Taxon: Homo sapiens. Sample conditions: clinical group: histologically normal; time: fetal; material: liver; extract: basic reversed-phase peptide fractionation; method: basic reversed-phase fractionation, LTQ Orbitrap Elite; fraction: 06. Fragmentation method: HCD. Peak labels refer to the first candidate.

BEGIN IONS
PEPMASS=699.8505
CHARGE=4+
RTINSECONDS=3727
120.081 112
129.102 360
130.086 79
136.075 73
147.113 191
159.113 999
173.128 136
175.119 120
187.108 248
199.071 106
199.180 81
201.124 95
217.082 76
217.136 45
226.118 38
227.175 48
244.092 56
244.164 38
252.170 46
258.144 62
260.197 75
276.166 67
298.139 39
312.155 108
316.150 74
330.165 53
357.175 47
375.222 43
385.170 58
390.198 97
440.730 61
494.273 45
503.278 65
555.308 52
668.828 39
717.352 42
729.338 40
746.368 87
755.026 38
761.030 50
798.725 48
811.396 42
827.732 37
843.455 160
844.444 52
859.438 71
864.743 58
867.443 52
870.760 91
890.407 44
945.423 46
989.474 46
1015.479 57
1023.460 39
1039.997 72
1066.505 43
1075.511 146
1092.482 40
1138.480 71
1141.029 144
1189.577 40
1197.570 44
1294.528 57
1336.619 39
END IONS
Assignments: 120.081 immonium F | 129.102 y1-H2O | 130.086 y1-NH3 | 147.113 y1 | 159.113 a2 | 173.128 int SI-CO | 187.108 b2 | 199.071 int ES-H2O | 201.124 int SI | 217.082 int ES | 244.092 int NE | 258.144 y2-H2O | 298.139 b3-H2O | 312.155 int ESI-H2O | 316.150 b3 | 330.165 int ESI | 357.175 int LNE | 385.170 b4-H2O | 390.198 y3 | 494.273 y8^2 | 503.278 y4 | 668.828 y11^2 | 717.352 y18^3 | 729.338 y6-NH3 | 746.368 y6 | 761.030 y19^3 | 798.725 y20^3 | 827.732 y21^3 | 859.438 y7 | 867.443 y14^2 | 870.760 y22^3 | 989.474 y16^2 | 1039.997 y17^2 | 1066.505 y18-H2O^2 | 1075.511 y18^2 | 1141.029 y19^2 | 1189.577 y10 | 1197.570 y20^2
Putative peptide: SVESIMATEDRQLFSDKLNEINEK
Probability: 99%
Modified residues: none
Formula: C118H194N32O44S
Calculated monoisotopic mass: 2795.3647 Da
Precursor mass error: +2.9 ppm
Matched intensity: 73%
Organism: Homo sapiens
Measured neutral mass: 2795.373 Da